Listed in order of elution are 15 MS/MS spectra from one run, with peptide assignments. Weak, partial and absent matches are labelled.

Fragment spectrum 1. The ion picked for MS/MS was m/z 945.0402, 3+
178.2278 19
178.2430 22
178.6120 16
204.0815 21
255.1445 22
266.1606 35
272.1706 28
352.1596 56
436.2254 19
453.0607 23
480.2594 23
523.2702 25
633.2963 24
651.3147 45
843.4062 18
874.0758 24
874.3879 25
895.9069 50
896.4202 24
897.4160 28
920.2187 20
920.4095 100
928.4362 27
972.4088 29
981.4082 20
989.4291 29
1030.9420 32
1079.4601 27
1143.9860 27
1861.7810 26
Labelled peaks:
- 272.1706: y2 +PR
- 651.3147: y5 +ESY
- 920.4095: y8 +PGD
- 352.1596: b3 +VDH
- 480.2594: b4 +K
- 255.1445: y2-17
- 633.2963: y5-18
- 989.4291: y9-98
First choice: VDHKDVGTEPRS(ph)DDDS(ph)PGDESYPR (tentative) / VDHKDVGT(ph)EPRSDDDS(ph)PGDESYPR (doubtful)
Species: Mus musculus

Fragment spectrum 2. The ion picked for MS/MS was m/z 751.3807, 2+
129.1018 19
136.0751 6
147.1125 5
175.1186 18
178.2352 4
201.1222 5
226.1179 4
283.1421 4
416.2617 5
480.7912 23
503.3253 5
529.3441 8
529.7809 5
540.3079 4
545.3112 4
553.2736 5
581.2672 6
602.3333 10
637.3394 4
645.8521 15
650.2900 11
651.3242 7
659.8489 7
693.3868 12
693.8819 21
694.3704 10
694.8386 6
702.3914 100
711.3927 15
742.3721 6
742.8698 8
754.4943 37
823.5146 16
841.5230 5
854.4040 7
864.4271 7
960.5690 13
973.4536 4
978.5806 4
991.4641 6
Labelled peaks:
- 175.1186: y1 +R
- 416.2617: y3 +QI
- 529.3441: y4 +L
- 754.4943: y6 +PK
- 529.7809: y8^2 +HS(ph)
- 651.3242: y10^2 +NE
- 694.8386: y11^2 +S
- 201.1222: b2 +IS
- 581.2672: b5 +NEH
- 823.5146: y7-98
- 960.5690: y8-98
- 480.7912: y8-98^2
- 545.3112: y9-98^2
- 602.3333: y10-98^2
- 645.8521: y11-98^2
- 650.2900: b6-98
- 553.2736: a5
- 702.3914: precursor-98^2
- 742.3721: precursor-18^2
- 742.8698: precursor-17^2
First choice: ISNEHS(ph)PKLQIR (confident)
Mods: phosphorylation on S6
Calculated mass: 1500.7450 Da
Error: +1.2 ppm
Intensity explained: 67%
Cleavages seen: 8 of 11
Species: Mus musculus
Residues the ladder does not order: N3-E4, P7-K8, Q10-I11

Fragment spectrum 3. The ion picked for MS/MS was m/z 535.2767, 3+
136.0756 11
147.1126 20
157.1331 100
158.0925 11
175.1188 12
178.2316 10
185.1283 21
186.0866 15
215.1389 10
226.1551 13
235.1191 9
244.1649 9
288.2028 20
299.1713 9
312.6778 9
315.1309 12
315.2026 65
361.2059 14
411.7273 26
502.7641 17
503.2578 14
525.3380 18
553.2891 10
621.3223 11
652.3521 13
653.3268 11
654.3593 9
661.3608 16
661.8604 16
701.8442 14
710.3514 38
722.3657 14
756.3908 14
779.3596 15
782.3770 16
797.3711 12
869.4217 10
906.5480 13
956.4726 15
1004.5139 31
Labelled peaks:
- 147.1126: y1 +K
- 315.2026: y3 +PA
- 525.3380: y5 +PL
- 779.3596: y7 +SS(ph)
- 1004.5139: y9 +PK
- 502.7641: y9^2
- 553.2891: y10^2 +T
- 653.3268: y12^2 +AE
- 710.3514: y13^2 +N
- 185.1283: b2 +AL
- 299.1713: b3 +N
- 906.5480: y9-98
- 661.3608: y13-98^2
- 701.8442: y13-17^2
- 157.1331: a2
- 158.0925: int. NA-28
- 186.0866: int. NA
- 226.1551: int. PK
- 315.1309: int. NAE
- 661.8604: y13-98^2 M+1
First choice: ALNAETPKSS(ph)PLPAK (leaning) / ALNAETPKS(ph)SPLPAK (doubtful)
Species: Mus musculus

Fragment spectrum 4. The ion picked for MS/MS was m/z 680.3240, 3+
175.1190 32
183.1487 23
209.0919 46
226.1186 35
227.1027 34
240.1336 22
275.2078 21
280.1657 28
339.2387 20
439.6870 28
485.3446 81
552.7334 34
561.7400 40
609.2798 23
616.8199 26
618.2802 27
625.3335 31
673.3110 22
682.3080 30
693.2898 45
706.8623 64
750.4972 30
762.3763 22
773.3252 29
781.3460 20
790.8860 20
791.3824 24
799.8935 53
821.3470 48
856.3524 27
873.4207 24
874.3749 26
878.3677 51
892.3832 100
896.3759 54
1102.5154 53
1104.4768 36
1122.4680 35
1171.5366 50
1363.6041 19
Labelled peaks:
- 175.1190: y1 +R
- 693.2898: y5
- 821.3470: y6 +Q
- 892.3832: y7 +A
- 1102.5154: y9 +PL
- 874.3749: y7-18
- 1171.5366: y10-98
- 226.1186: b2-17
- 625.3335: b6-17
First choice: NKGQLTKS(ph)PLAQMEEER (fairly confident)
Mods: phosphorylation on S8
Calculated mass: 2037.9555 Da
Error: -2.6 ppm
Intensity explained: 29%
Cleavages seen: 5 of 16
Species: Mus musculus
Residues the ladder does not order: N1-S8, P9-L10, M13-E16

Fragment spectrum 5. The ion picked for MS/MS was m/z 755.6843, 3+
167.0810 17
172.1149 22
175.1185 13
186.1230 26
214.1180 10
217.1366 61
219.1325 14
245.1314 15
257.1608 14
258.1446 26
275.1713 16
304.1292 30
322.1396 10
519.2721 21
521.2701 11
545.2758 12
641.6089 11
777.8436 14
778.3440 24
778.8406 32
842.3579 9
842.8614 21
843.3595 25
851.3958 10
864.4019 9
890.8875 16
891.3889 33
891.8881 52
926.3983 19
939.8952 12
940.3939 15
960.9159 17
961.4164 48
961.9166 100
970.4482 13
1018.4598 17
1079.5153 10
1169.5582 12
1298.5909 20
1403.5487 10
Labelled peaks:
- 275.1713: y2 +QK
- 864.4019: y7
- 545.2758: y9^2 +PK
- 851.3958: y14^2
- 322.1396: b3 +SSF
- 257.1608: y2-18
- 258.1446: y2-17
- 304.1292: b3-18
First choice: SSFLEDKSTT(ph)PKEMTLDQK (tentative) / SSFLEDKS(ph)TTPKEMTLDQK (doubtful) / SSFLEDKST(ph)TPKEMTLDQK (doubtful)
Species: Mus musculus

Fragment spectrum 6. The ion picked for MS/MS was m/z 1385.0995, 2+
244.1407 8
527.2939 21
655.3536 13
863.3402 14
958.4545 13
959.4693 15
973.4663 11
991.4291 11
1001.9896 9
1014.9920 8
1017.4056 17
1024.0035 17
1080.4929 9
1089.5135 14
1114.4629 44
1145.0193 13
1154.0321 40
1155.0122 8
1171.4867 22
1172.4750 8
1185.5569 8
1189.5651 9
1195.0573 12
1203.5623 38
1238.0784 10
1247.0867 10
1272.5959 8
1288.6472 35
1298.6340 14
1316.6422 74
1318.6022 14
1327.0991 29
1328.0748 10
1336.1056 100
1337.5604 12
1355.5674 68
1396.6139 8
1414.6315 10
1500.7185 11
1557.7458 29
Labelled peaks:
- 863.3402: y7
- 1017.4056: y9 +PG
- 1114.4629: y10 +P
- 1171.4867: y11 +G
- 1355.5674: y13 +PS
- 244.1407: b2 +SR
- 1414.6315: b13
- 1337.5604: y13-18
- 527.2939: b5-98
- 655.3536: b6-98
- 958.4545: b9-98
- 1203.5623: b12-98
- 1316.6422: b13-98
- 1396.6139: b13-18
- 1500.7185: b15-98
- 1557.7458: b16-98
- 973.4663: b20-98^2
- 1024.0035: b21-98^2
- 1089.5135: b22-98^2
- 1154.0321: b23-98^2
- 1247.0867: b25-98^2
- 1336.1056: precursor-98^2
First choice: SRTLS(ph)QSSESGTLPSGPPGHTMEVSC(cam) (tentative) / SRT(ph)LSQSSESGTLPSGPPGHTMEVSC(cam) (doubtful) / S(ph)RTLSQSSESGTLPSGPPGHTMEVSC(cam) (doubtful)
Species: Mus musculus

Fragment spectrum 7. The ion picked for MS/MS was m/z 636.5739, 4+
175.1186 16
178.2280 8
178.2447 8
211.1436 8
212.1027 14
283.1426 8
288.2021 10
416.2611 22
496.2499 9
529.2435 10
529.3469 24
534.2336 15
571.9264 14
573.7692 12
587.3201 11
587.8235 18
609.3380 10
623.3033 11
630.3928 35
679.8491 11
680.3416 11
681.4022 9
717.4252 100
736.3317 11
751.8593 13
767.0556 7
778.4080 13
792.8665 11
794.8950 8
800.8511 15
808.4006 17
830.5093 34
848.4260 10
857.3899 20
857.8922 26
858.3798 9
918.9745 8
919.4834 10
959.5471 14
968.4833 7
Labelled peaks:
- 175.1186: y1 +R
- 288.2021: y2 +I
- 416.2611: y3 +Q
- 529.3469: y4 +I
- 630.3928: y5 +T
- 717.4252: y6 +S
- 830.5093: y7 +L
- 959.5471: y8 +E
- 211.1436: b2 +IP
- 609.3380: b6
- 792.8665: b15^2
- 857.3899: b16^2 +E
- 571.9264: b16^3
- 679.8491: b14-98^2
- 808.4006: b16-98^2
- 848.4260: precursor^3
- 212.1027: int. PN
- 496.2499: int. PNANV
- 857.8922: b16^2 M+1
First choice: IPNANVS(ph)GSHRGSVQELSTIQIR (tentative) / IPNANVSGSHRGS(ph)VQELSTIQIR (doubtful) / IPNANVSGS(ph)HRGSVQELSTIQIR (doubtful)
Species: Mus musculus

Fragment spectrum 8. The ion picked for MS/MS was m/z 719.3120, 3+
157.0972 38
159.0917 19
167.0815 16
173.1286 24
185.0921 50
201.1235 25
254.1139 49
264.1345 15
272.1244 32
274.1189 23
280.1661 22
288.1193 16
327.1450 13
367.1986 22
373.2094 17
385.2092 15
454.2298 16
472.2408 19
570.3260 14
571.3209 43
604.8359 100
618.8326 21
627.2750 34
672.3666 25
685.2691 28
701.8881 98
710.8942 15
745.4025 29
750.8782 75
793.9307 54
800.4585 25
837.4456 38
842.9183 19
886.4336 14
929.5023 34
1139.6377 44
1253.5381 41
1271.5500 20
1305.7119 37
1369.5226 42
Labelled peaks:
- 373.2094: y3 +PEK
- 1369.5226: y11
- 685.2691: y11^2
- 201.1235: b2 +IS
- 1271.5500: y11-98
- 173.1286: a2
- 159.0917: imm(W)
First choice: ISEASWLPEEHYSSS(ph)PEK (doubtful) / ISEASWLPEEHYS(ph)SSPEK (doubtful) / ISEASWLPEEHY(ph)SSSPEK (doubtful) / ISEASWLPEEHYSS(ph)SPEK (doubtful)

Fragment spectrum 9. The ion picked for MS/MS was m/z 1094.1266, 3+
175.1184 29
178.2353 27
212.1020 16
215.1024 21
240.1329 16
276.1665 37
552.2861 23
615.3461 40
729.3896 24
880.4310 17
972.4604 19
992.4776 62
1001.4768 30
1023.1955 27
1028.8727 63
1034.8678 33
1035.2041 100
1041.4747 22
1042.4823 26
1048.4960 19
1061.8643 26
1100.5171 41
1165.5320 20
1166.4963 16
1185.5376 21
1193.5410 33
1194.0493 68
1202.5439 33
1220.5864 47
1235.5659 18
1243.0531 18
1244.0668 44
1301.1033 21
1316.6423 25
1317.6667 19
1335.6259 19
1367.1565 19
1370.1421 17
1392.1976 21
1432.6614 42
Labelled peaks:
- 175.1184: y1 +R
- 276.1665: y2 +T
- 615.3461: y5 +PLE
- 729.3896: y6 +N
- 972.4604: y8 +NE
- 1220.5864: y10 +FT
- 1335.6259: y11 +D
- 1432.6614: y12 +P
- 1041.4747: y17^2
- 215.1024: b2 +VD
- 992.4776: y17-98^2
- 1100.5171: y19-98^2
- 1193.5410: y21-98^2
- 1244.0668: y22-98^2
- 1194.0493: y21-98^2 M+1
First choice: VDNS(ph)SLTGESEPQTRS(ph)PDFTNENPLETR (tentative) / VDNSS(ph)LTGESEPQTRS(ph)PDFTNENPLETR (doubtful)

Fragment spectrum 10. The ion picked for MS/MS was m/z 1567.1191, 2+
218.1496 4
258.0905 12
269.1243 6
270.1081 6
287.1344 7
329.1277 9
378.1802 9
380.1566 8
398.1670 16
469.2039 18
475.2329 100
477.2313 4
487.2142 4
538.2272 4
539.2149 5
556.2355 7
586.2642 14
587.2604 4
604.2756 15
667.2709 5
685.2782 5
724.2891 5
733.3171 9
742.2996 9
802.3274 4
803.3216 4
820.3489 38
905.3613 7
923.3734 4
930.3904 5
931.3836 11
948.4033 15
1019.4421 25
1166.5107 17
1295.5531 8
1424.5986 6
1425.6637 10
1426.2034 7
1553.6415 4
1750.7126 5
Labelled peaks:
- 218.1496: y2 +AK
- 378.1802: y3 +C(cam)
- 475.2329: y4 +P
- 604.2756: y5 +E
- 733.3171: y6 +E
- 820.3489: y7 +S
- 948.4033: y8 +Q
- 1019.4421: y9 +A
- 1166.5107: y10 +F
- 1295.5531: y11 +E
- 1424.5986: y12 +E
- 1553.6415: y13 +E
- 487.2142: b5
- 923.3734: b9
- 586.2642: y5-18
- 803.3216: y7-17
- 930.3904: y8-18
- 931.3836: y8-17
- 1750.7126: y15-98
- 270.1081: b3-18
- 398.1670: b4-18
- 469.2039: b5-18
- 556.2355: b6-18
- 685.2782: b7-18
- 742.2996: b8-18
- 905.3613: b9-18
- 258.0905: int. PC(cam)
- 269.1243: int. GTQ-18
- 287.1344: int. GTQ
- 329.1277: int. PC(cam)A
First choice: EGTQASEGYFSQS(ph)QEEEFAQSEEPC(cam)AK (leaning) / EGTQASEGYFS(ph)QSQEEEFAQSEEPC(cam)AK (doubtful)
Species: Mus musculus

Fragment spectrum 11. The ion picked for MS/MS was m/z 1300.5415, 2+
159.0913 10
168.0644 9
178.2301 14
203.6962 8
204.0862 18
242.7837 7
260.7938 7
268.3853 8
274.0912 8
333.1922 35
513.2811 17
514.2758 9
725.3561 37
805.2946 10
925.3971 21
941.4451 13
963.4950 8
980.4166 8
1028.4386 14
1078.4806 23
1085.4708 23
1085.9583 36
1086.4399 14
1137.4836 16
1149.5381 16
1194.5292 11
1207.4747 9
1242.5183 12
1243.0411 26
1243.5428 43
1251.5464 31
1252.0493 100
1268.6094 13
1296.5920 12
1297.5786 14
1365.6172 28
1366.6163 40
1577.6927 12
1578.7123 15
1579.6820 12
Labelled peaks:
- 333.1922: y2 +WK
- 925.3971: y7
- 1137.4836: y9 +PD
- 1243.0411: y20^2
- 513.2811: b4
- 725.3561: b6 +PD
- 941.4451: b8 +SE
- 1078.4806: b9 +H
- 1149.5381: b10 +A
- 1296.5920: b11 +F
- 1365.6172: b12-98
- 1577.6927: b14-98
- 1085.4708: b19-98^2
- 1268.6094: a11
- 1251.5464: precursor-98^2
- 159.0913: imm(W)
- 1243.5428: y20^2 M+1
- 1366.6163: b12-98 M+1
First choice: DLQRPDSEHAFS(ph)PDSENFDWK (confident)
Mods: phosphorylation on S12
Calculated mass: 2599.0653 Da
Error: +1.2 ppm
Intensity explained: 54%
Cleavages seen: 10 of 20
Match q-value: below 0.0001
Species: Mus musculus
Residues the ladder does not order: L2-R4, P5-D6, S7-E8, P13-D14, S15-D19, W20-K21

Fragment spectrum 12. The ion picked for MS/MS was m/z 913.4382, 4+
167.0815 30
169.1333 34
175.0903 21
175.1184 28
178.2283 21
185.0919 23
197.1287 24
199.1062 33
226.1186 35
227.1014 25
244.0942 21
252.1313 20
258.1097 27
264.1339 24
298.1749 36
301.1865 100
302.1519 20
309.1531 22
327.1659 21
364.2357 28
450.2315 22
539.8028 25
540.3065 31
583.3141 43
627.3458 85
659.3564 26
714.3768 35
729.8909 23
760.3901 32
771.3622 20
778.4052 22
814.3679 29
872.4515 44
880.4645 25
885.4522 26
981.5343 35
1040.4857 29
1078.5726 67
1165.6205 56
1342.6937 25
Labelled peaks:
- 301.1865: y3 +PGK
- 627.3458: y7
- 714.3768: y8 +S
- 981.5343: y11 +GPL
- 539.8028: y12^2 +P
- 1165.6205: y13 +S
- 583.3141: y13^2
- 302.1519: b3 +AMV
- 175.0903: a2
- 226.1186: int. PGA
- 252.1313: int. PGP
- 298.1749: int. PVT
- 327.1659: int. PGAT
- 540.3065: y12^2 M+1
First choice: AMVADNSVGDIES(ph)PVTPSTPGSPPVSPGPLSPGATPGK (doubtful) / AMVADNS(ph)VGDIESPVTPSTPGSPPVSPGPLSPGATPGK (doubtful) / AMVADNSVGDIESPVT(ph)PSTPGSPPVSPGPLSPGATPGK (doubtful) / AMVADNSVGDIESPVTPSTPGS(ph)PPVSPGPLSPGATPGK (doubtful)

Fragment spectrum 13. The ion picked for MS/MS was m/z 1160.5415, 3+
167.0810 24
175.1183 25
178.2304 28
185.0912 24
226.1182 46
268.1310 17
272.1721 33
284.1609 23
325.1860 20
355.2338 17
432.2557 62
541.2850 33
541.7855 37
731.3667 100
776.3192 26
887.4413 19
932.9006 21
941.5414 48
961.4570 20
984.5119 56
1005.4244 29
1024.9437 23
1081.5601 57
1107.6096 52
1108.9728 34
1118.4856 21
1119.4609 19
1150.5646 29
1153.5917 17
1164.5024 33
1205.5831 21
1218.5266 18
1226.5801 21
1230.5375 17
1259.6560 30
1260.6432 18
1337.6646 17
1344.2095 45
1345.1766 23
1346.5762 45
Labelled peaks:
- 175.1183: y1 +R
- 432.2557: y4 +GIS
- 731.3667: y7 +PSD
- 984.5119: y10 +PGV
- 1081.5601: y11 +P
- 541.2850: y11^2
- 1259.6560: y24-98^2
- 284.1609: int. VPS
- 541.7855: y11^2 M+1
First choice: YSDGGTDPALTRPEMPTLESLS(ph)PPGVPSDGISR (leaning) / YSDGGTDPALTRPEMPTLES(ph)LSPPGVPSDGISR (doubtful)
Species: Mus musculus

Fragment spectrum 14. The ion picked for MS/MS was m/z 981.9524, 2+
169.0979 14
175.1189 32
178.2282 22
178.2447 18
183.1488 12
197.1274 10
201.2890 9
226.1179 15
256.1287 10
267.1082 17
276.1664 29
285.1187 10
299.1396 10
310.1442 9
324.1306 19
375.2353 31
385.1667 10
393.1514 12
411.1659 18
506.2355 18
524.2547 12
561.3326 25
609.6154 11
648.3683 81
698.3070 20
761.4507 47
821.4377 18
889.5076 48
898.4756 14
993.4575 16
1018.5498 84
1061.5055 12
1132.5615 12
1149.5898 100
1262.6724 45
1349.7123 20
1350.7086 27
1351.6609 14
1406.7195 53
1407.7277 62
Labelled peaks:
- 175.1189: y1 +R
- 276.1664: y2 +T
- 375.2353: y3 +V
- 561.3326: y5 +SV
- 648.3683: y6 +S
- 761.4507: y7 +I
- 889.5076: y8 +Q
- 1018.5498: y9 +E
- 1149.5898: y10 +M
- 1262.6724: y11 +L
- 1349.7123: y12 +S
- 1406.7195: y13 +G
- 1132.5615: y10-17
- 1350.7086: y12 M+1
- 1407.7277: y13 M+1
First choice: SSS(ph)SQGSLMEQISSVVTR (doubtful) / SSSS(ph)QGSLMEQISSVVTR (doubtful) / S(ph)SSSQGSLMEQISSVVTR (doubtful) / SS(ph)SSQGSLMEQISSVVTR (doubtful)
Species: Mus musculus

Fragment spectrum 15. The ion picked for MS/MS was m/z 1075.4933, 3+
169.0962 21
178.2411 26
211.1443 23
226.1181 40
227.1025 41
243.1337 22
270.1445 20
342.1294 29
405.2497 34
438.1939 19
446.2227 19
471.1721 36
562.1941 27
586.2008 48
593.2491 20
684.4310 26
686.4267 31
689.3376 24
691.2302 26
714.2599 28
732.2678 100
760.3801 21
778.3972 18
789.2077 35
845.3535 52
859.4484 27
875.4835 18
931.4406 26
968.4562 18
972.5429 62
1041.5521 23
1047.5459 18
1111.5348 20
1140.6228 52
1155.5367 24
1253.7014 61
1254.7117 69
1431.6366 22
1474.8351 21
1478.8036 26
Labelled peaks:
- 732.2678: y7
- 845.3535: y8 +L
- 169.0962: b2 +AP
- 686.4267: b7
- 1041.5521: b10 +PEE
- 1140.6228: b11 +V
- 1253.7014: b12 +I
- 1478.8036: b14 +PQ
- 714.2599: y7-18
- 342.1294: int. PED
- 405.2497: int. PLPP
- 438.1939: int. PQPD
- 471.1721: int. PEDE
- 789.2077: int. PDS(ph)S(ph)LE
- 1254.7117: b12 M+1
First choice: APLPPPLPEEVIPQPDS(ph)S(ph)LEILPEDEDGA (fairly confident)
Mods: phosphorylation on S17 and phosphorylation on S18
Calculated mass: 3223.4503 Da
Error: +2.4 ppm
Intensity explained: 48%
Cleavages seen: 8 of 28
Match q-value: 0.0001
Species: Mus musculus
Residues the ladder does not order: A1-P2, L3-L7, P8-E10, P13-Q14, P15-I21, P23-A29

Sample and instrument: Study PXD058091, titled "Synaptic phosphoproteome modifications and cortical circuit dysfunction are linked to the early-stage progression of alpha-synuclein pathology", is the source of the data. The sample comes from Mus musculus. Sample conditions: strain: C57; material: sensorimotor cortex homogenate; treatment: alpha-synuclein preformed fibrils; time: 3 months post-injection; extract: phosphopeptide enrichment (PolyMAC). Cleavage enzyme: trypsin. Fragmentation by HCD; spectra measured on Orbitrap Fusion Lumos.